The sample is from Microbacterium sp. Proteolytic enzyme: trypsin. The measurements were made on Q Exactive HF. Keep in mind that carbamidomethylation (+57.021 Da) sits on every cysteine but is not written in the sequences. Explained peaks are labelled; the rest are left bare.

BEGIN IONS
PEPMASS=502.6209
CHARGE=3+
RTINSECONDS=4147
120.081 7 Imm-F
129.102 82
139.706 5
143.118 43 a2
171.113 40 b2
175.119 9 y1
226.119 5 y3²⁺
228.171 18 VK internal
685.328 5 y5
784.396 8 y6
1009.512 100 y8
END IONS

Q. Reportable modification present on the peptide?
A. No reportable modification.

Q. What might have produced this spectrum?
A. VAVVKPQVSFFER (99%)

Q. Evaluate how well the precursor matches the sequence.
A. The theoretical value, m/z 502.6207, yields a relative error of +0.4 ppm.